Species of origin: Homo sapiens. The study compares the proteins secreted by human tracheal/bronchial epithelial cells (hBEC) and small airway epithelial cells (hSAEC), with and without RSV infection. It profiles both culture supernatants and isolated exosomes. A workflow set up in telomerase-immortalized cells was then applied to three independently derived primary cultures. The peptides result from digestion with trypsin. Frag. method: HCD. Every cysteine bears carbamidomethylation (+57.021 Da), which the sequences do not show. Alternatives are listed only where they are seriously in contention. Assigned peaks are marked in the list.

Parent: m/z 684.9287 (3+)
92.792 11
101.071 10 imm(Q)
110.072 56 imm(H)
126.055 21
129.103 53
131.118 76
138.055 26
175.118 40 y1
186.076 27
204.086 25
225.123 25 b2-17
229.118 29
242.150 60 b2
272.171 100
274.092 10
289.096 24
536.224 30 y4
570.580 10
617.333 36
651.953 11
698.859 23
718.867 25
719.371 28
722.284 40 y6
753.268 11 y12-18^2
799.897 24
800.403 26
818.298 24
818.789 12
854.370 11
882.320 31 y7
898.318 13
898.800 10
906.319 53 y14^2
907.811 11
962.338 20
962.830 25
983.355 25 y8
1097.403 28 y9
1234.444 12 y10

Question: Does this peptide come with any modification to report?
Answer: No, none.

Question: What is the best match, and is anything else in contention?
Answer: LQCQCEHNTCGESCNR 99%

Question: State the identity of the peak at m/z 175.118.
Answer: That peak, m/z 175.118, is y1: the last residue (R), charge 1+.

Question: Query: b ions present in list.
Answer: b2.

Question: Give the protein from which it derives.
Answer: Laminin subunit alpha-1 (LAMA1, P25391), residues 288 to 303.

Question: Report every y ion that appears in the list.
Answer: y1, y4, y6, y7, y8, y9, y10 and y14.